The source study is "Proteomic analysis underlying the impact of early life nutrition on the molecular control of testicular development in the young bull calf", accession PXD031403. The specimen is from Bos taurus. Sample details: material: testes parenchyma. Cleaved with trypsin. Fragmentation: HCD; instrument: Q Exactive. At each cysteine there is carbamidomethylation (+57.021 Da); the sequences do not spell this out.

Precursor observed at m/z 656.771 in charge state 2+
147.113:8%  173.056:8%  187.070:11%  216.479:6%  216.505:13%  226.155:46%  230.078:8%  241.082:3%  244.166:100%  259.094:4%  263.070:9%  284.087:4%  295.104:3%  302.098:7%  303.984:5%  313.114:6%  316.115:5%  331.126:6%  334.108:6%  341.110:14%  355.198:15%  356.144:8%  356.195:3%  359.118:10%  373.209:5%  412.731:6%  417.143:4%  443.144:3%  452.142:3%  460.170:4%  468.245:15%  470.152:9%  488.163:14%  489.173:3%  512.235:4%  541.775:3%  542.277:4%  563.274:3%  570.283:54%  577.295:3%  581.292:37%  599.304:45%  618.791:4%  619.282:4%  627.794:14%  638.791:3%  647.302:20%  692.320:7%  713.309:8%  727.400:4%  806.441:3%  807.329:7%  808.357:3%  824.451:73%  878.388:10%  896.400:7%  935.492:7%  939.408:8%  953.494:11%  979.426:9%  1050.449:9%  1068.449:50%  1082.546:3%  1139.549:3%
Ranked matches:
  M[+15.9949]DATAN[+0.9840]DVTSDR [speculative, 35%]
  something unlisted [fair, 65%]
Precursor neutral mass: 1311.527 Da
Annotation:
- y8, 878.388
- b2, 263.070
- y9, 979.426
- y6, 692.320
- b3, 334.108
- b4-H2O, 417.143
- y5, 577.295